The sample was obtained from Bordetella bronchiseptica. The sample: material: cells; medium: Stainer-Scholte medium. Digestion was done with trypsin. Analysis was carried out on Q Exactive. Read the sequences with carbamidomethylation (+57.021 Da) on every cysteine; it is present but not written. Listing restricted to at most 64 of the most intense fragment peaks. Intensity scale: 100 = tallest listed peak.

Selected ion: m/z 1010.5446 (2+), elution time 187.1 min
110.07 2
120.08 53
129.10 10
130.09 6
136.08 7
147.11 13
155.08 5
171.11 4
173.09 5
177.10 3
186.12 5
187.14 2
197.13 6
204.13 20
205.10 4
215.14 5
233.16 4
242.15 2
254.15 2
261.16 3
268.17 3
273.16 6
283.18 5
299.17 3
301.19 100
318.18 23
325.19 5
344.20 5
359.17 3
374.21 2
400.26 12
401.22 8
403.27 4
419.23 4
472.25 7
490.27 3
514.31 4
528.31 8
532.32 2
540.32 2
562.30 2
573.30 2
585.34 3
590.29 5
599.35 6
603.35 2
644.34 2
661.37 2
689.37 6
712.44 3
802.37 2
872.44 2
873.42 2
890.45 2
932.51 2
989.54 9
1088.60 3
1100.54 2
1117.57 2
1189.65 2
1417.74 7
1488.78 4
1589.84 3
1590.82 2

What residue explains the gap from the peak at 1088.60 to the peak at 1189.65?
The residue matching the gap of 101.05 is threonine (T), residue mass 101.05.

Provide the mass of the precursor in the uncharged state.
Take the m/z, subtract 1.00728, multiply what remains by 2, and you get 2019.075 Da.

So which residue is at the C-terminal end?
Lysine, i.e. K.

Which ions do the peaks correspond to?
120.08 is imm. F | 129.10 is y1-H2O | 130.09 is y1-NH3 | 136.08 is imm. Y | 147.11 is y1 | 155.08 is PG internal | 171.11 is b2 | 173.09 is TA internal | 177.10 is GF-CO internal | 186.12 is y2-H2O | 187.14 is LT-CO internal | 197.13 is VP internal | 204.13 is y2 | 205.10 is GF internal | 215.14 is LT internal | 233.16 is FL-CO internal | 242.15 is LAG internal | 254.15 is VPG internal | 261.16 is FL internal | 268.17 is AVP internal | 283.18 is y3-H2O | 299.17 is AGAV internal | 301.19 is y3 | 318.18 is b3 | 325.19 is GAVP internal | 400.26 is y4 | 419.23 is GFLT internal | 514.31 is b5-H2O | 528.31 is y6 | 532.32 is b5 | 585.34 is b6-H2O | 599.35 is y7 | 603.35 is b6 | 712.44 is y8 | 989.54 is y11 | 1088.60 is y12 | 1189.65 is y13 | 1417.74 is y16 | 1488.78 is y17 | 1589.84 is y18

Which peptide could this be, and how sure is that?
LGFLTAGGNTVGGYLAGAVPGK
Reliability: near certain
Could also be: none close

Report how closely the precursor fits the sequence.
A theoretical m/z of 1010.5467 puts the error at -2.1 ppm.